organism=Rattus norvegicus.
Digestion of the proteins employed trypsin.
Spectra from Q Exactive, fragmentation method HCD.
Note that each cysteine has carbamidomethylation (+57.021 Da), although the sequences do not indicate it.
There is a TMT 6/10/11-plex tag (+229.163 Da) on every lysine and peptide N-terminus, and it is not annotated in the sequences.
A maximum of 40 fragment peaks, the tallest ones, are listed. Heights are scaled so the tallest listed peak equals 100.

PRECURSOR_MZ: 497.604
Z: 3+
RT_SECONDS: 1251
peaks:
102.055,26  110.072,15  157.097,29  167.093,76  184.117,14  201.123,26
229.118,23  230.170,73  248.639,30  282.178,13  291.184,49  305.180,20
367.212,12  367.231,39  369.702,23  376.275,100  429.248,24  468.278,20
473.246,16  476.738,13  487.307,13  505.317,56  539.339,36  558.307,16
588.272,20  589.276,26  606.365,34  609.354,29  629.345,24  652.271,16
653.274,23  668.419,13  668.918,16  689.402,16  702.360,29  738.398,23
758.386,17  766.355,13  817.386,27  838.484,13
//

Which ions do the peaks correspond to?
102.055 is imm(E), 110.072 is imm(H), 184.117 is b1++, 230.170 is intact tag, 248.639 is b2++, 305.180 is b3++, 367.231 is b1+, 369.702 is b4++, 376.275 is y1+, 468.278 is a2+, 487.307 is y2-H2O+, 505.317 is y2+, 606.365 is y3+, 609.354 is b3+, 689.402 is y4-CH4SO+, 738.398 is b4+

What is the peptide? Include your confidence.
HEIEM[+15.9949]TEK
Match confidence: 99%

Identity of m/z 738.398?
The identity of the m/z 738.398 peak is b4+: the first 4 residues (HEIE), charge 1+.

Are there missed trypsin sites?
Missed cleavages: none.

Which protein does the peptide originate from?
Laminin subunit alpha 2 (Lama2, A0A8I5ZPP7), residues 1389 to 1396; it is shared, with other genes numbering 1.

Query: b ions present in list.
b1, b2, b3 and b4.